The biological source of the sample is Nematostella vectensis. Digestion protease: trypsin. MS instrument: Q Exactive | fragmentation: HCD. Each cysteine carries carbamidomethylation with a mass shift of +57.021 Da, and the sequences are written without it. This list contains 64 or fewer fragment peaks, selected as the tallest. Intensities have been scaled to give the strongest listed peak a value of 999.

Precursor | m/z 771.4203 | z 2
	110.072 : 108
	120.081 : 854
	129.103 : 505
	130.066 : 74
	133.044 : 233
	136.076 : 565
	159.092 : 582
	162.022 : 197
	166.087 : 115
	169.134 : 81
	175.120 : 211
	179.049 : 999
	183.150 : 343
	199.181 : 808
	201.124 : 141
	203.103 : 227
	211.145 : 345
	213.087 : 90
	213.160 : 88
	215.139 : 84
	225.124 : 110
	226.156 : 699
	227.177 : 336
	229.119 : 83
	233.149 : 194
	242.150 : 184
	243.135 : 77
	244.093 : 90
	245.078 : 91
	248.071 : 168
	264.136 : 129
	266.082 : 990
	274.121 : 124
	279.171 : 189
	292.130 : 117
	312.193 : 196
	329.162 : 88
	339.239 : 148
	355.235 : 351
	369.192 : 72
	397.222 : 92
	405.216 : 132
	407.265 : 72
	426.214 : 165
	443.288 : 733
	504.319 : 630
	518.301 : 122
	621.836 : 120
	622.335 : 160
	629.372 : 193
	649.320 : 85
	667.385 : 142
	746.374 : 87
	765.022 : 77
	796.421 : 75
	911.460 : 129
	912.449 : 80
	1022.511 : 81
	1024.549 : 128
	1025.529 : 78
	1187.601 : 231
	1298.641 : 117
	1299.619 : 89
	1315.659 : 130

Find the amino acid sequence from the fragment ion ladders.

Taking the precursor at m/z 771.4203 with its charge of 2+, we get a neutral mass of 1540.826 Da.

The y series is read from the C-terminus and starts from water plus a proton (19.018):
y1 166.087: +147.069 = F
y2 279.171: +113.084 = L/I
y3 407.265: +128.094 = K
y4 504.319: +97.054 = P
y5 667.385: +163.066 = Y
y6 796.421: +129.036 = E
y7 911.460: +115.039 = D
y8 1024.549: +113.089 = L/I
y9 1187.601: +163.052 = Y
y10 1315.659: +128.058 = Q
Final y -> MH+: 226.17 = possibly L/I + L/I

Start at 1.007 (a proton) and follow the b series from the N-terminus:
b2 227.177: +226.170 = possibly L/I + L/I
b3 355.235: +128.058 = Q
b4 518.301: +163.066 = Y

So far the sequence reads [gap 226.170]QYLDEYPKLF, with masses in place of the unread parts. I and L are not distinguished.

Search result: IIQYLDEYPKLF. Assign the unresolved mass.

226.170 = II (calculated 226.168)
The peptide's calculated mass is 1540.818 Da.

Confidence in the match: confident, 99%
Fragment ions:
- immonium F, 120.081
- a2, 199.181
- y4, 504.319
- immonium Y, 136.076
- b3, 355.235
- b2, 227.177
- y9, 1187.601
- y2, 279.171
- internal PKL, 339.239
- y5, 667.385
- internal IQY, 405.216
- y10, 1315.659
- y7, 911.460
- y8, 1024.549
- b4, 518.301
- y10-NH3, 1298.641
- y1, 166.087
- y10-H2O++, 649.320
- y6, 796.421
- y3, 407.265